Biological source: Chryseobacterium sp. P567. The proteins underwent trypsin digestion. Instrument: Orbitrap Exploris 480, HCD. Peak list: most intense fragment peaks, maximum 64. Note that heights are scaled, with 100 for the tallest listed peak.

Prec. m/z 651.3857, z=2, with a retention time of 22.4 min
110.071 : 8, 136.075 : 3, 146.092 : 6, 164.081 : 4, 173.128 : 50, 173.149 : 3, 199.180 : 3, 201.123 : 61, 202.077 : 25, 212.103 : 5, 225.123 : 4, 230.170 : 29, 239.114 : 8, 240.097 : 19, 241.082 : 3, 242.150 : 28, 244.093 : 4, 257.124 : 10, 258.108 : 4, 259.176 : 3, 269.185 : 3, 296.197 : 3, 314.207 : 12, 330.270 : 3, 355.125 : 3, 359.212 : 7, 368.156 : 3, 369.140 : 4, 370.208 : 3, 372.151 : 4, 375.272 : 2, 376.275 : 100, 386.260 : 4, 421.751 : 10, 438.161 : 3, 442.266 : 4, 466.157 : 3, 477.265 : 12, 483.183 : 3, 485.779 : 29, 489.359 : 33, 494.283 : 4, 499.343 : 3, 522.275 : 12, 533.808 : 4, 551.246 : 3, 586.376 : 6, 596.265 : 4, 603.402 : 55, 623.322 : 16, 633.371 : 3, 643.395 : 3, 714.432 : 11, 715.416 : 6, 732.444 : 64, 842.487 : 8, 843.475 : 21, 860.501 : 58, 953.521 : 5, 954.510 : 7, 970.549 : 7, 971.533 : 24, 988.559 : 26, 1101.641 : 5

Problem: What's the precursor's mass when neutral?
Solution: 1300.757 Da [(m/z − 1.00728) × 2].

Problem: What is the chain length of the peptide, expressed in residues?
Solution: Number of residues: 9.

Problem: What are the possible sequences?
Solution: SLIQQENIK[+229.1629] (confidence 0.99)

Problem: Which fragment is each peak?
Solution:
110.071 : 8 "?", 136.075 : 3 "?", 146.092 : 6 "?", 164.081 : 4 "?", 173.128 : 50 "a2+", 173.149 : 3 "?", 199.180 : 3 "?", 201.123 : 61 "b2+", 202.077 : 25 "?", 212.103 : 5 "?", 225.123 : 4 "?", 230.170 : 29 "whole tag", 239.114 : 8 "?", 240.097 : 19 "int. QE-H2O", 241.082 : 3 "?", 242.150 : 28 "int. IQ", 244.093 : 4 "int. EN", 257.124 : 10 "int. QQ", 258.108 : 4 "int. QE", 259.176 : 3 "?", 269.185 : 3 "?", 296.197 : 3 "b3-H2O+", 314.207 : 12 "b3+", 330.270 : 3 "?", 355.125 : 3 "?", 359.212 : 7 "?", 368.156 : 3 "?", 369.140 : 4 "?", 370.208 : 3 "int. IQQ", 372.151 : 4 "int. QEN", 375.272 : 2 "?", 376.275 : 100 "y1+", 386.260 : 4 "?", 421.751 : 10 "y5-H2O++", 438.161 : 3 "?", 442.266 : 4 "b4+", 466.157 : 3 "?", 477.265 : 12 "?", 483.183 : 3 "?", 485.779 : 29 "y6-H2O++", 489.359 : 33 "y2+", 494.283 : 4 "?", 499.343 : 3 "?", 522.275 : 12 "?", 533.808 : 4 "?", 551.246 : 3 "?", 586.376 : 6 "y3-NH3+", 596.265 : 4 "?", 603.402 : 55 "y3+", 623.322 : 16 "?", 633.371 : 3 "?", 643.395 : 3 "?", 714.432 : 11 "y4-H2O+", 715.416 : 6 "y4-NH3+", 732.444 : 64 "y4+", 842.487 : 8 "y5-H2O+", 843.475 : 21 "y5-NH3+", 860.501 : 58 "y5+", 953.521 : 5 "?", 954.510 : 7 "?", 970.549 : 7 "y6-H2O+", 971.533 : 24 "y6-NH3+", 988.559 : 26 "y6+", 1101.641 : 5 "y7+"